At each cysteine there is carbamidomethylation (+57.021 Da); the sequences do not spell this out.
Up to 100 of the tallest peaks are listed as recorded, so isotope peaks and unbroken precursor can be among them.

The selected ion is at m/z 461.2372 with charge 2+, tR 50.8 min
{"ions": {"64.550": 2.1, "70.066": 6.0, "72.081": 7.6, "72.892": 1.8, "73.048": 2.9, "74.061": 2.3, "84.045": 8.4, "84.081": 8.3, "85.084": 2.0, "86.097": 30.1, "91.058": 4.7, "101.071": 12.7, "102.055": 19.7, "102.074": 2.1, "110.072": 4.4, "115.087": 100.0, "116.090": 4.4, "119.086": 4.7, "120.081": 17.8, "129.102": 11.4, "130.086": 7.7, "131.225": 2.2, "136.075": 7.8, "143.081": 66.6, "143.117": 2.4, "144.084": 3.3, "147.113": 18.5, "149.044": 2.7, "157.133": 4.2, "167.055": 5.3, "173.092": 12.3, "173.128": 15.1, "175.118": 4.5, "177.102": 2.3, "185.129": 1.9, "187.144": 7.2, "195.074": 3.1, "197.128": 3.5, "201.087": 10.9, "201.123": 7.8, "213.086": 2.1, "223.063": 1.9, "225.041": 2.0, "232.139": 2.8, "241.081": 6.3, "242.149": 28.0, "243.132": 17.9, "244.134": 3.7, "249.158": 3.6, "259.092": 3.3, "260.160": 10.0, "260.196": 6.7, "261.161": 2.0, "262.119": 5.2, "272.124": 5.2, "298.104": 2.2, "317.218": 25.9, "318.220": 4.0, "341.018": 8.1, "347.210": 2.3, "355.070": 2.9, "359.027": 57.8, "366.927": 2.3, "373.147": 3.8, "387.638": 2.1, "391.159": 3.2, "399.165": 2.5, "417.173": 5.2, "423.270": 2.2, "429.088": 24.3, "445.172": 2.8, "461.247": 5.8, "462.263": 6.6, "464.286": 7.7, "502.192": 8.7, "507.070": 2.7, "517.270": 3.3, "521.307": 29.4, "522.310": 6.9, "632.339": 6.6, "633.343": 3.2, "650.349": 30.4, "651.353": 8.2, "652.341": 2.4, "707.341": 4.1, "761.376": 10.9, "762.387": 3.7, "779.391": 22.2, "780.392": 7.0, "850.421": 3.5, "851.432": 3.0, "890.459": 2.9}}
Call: AAEEGFGLK
Conf.: 99%
PTMs: none; Molecular formula: C41H64N10O14; Matched intensity: 59%; Backbone bonds with an ion: 8 of 8; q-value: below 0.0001; Observed mass: 920.460 Da; Stretches of unproven order: none
Interpreted peaks: imm(E-H2O) at 84.045, imm(K-NH3) at 84.081, imm(L/I) at 86.097, imm(E) at 102.055, a2 at 115.087, a2 isotope at 116.090, imm(F) at 120.081, y1-H2O at 129.102, y1-NH3 at 130.086, b2 at 143.081, b2 isotope at 144.084, y1 at 147.113, internal AE-CO at 173.092, internal AE at 201.087, internal EE-H2O at 241.081, internal EE at 259.092, y2 at 260.196, internal GFG at 262.119, b3 at 272.124, y3 at 317.218, y3 isotope at 318.220, internal EGFG at 391.159, y4 at 464.286, y5 at 521.307, y5 isotope at 522.310, y6-H2O at 632.339, y6-H2O isotope at 633.343, y6 at 650.349, y6 isotope at 651.353, y7-H2O at 761.376, y7 at 779.391, y7 isotope at 780.392, y8 at 850.421

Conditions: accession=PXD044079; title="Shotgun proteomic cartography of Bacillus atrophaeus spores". The sample is from Bacillus atrophaeus ATCC 9372. Recorded for this sample: strain: ATCC 9372; material: spores; extract: SDS-PAGE single band, trypsin digest. Proteolytic enzyme: trypsin. Recorded on Q Exactive HF.